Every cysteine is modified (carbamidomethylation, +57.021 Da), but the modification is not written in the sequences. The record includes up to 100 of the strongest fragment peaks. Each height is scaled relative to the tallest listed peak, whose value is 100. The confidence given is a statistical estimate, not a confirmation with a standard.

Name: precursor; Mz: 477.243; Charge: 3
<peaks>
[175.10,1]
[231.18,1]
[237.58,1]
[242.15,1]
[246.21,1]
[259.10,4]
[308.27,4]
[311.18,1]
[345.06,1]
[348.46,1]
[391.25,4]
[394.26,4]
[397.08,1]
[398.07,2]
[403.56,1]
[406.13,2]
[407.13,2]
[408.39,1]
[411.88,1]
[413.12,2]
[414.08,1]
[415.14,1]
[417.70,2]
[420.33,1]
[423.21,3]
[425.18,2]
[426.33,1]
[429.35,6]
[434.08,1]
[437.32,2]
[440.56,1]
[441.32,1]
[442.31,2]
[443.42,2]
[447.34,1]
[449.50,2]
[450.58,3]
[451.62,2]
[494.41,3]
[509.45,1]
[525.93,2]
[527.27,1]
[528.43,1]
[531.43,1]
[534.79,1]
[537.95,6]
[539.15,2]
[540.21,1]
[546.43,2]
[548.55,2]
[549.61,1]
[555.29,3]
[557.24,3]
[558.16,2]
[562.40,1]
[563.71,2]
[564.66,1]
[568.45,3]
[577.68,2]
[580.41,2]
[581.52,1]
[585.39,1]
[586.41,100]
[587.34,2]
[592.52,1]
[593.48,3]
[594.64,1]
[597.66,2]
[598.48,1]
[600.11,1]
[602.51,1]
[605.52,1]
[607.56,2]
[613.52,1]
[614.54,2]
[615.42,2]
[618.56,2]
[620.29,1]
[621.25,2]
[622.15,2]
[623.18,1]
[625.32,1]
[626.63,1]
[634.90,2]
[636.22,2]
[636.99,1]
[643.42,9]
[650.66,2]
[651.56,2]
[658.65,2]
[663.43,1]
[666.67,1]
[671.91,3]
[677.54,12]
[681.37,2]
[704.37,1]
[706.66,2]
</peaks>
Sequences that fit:
- SGNPSSLGDIGNRR [99%]
Mods: none; Bond coverage: 6 of 13; Measured neutral mass: 1428.707 Da; Order taken from the database: G2-N3, S6-L7, G8-D9, I10-R14
Peak identities: 615.42: y(5), 394.26: y(7)++, 494.41: y(9)++, 537.95: y(10)++, 586.41: y(11)++, 671.91: y(13)++, 259.10: b(3), 443.42: b(5), 643.42: b(7) or y(12)++

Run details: Organisms in this study: Mus musculus and Rattus norvegicus. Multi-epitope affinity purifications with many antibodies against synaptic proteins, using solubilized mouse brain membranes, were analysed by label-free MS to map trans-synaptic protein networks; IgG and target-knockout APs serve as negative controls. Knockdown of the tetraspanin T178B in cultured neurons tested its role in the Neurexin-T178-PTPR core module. Sample details: material: brain membrane fraction; treatment: affinity purification with anti-NRX1A; method: Orbitrap Elite, CID top10. Digestion enzyme: trypsin. Fragments were measured at unit resolution, so match them within 0.5 m/z.